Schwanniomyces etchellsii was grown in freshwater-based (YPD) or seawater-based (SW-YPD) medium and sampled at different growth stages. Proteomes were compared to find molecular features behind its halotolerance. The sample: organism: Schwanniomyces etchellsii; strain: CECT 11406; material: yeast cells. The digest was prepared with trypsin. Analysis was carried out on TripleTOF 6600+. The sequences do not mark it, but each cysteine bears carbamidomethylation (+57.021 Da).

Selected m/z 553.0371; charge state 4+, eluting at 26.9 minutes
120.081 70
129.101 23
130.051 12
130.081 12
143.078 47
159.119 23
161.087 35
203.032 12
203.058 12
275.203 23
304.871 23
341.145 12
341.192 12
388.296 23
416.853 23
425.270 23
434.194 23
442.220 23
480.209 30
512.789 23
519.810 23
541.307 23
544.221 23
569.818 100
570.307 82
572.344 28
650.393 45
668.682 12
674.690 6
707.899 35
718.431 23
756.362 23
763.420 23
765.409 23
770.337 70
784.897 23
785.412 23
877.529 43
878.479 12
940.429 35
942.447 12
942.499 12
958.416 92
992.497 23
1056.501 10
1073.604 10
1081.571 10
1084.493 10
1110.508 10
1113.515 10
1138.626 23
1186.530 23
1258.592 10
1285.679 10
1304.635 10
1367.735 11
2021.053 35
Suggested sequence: STARPGADSDLGGFGGLFDLKK, 0.95
Mods: none
Formula: C97H153N27O32
Precursor error: +0.8 ppm
Matched intensity: 48%
Cleavages seen: 12 of 21
Fragment annotation: [(275.203, "y2"), (388.296, "y3"), (650.393, "y5"), (877.529, "y8"), (512.789, "y9++"), (541.307, "y10++"), (1138.626, "y11"), (569.818, "y11++"), (784.897, "y15++"), (2021.053, "y20"), (570.307, "b6"), (756.362, "b8"), (958.416, "b10"), (129.101, "y1-H2O"), (940.429, "b10-H2O"), (1110.508, "b12-H2O"), (341.145, "internal PGAD"), (120.081, "imm F")]